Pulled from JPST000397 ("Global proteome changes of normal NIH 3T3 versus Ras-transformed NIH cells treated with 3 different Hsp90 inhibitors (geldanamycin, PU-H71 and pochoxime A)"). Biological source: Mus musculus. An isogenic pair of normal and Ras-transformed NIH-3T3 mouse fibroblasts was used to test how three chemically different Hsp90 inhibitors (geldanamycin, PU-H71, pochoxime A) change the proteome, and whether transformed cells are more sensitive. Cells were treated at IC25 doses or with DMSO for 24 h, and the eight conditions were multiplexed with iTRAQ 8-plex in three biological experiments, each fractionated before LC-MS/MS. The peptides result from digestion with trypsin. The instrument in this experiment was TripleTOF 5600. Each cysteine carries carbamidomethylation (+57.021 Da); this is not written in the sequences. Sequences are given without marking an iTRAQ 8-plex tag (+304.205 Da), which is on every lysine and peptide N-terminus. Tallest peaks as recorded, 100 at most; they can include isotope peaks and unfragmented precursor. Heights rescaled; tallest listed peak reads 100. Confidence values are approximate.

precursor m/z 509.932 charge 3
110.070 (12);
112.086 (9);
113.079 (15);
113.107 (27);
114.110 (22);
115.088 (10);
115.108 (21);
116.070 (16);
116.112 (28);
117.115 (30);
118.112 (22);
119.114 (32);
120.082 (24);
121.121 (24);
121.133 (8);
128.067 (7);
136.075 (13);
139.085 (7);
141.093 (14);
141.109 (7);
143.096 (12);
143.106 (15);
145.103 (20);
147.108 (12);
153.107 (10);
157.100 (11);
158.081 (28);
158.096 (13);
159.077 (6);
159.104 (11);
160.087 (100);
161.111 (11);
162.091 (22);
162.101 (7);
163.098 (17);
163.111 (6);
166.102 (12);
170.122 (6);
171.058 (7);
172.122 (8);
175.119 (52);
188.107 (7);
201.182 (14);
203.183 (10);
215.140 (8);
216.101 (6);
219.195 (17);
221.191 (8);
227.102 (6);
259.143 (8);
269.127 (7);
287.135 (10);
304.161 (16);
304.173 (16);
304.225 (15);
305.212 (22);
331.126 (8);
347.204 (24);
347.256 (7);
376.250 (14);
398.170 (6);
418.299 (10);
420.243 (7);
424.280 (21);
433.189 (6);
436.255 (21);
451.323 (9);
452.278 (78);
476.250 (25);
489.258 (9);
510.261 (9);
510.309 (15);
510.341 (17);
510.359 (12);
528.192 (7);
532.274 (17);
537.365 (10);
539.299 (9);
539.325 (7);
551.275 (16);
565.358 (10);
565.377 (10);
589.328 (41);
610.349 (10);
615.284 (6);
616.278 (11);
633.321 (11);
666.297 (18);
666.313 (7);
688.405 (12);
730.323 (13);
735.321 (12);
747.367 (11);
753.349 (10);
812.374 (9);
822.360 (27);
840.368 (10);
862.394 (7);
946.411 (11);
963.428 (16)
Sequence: FITDNTVEER, confident
Mods: only the fixed ones | Elemental formula: C59[13C]7H106N17[15N]O23 | Intensity explained: 34% | Bond coverage: 8 of 9 | Order taken from the database: V7-E8
Peak annotations:
| m/z | ion |
|---|---|
| 175.119 | y(1) |
| 304.161 | y(2) |
| 532.274 | y(4) |
| 633.321 | y(5) |
| 747.367 | y(6) |
| 862.394 | y(7) |
| 963.428 | y(8) |
| 452.278 | b(1) |
| 565.358 | b(2) |
| 287.135 | y(2)-17 |
| 730.323 | y(6)-17 |
| 946.411 | y(8)-17 |
| 424.280 | a(1) |
| 537.365 | a(2) |
| 331.126 | internal TDN |
| 112.086 | immonium R-17 |
| 305.212 | tag ion |
| 113.107 | tag reporter |
| 114.110 | tag reporter |
| 115.108 | tag reporter |
| 116.112 | tag reporter |
| 117.115 | tag reporter |
| 118.112 | tag reporter |
| 119.114 | tag reporter |
| 121.121 | tag reporter |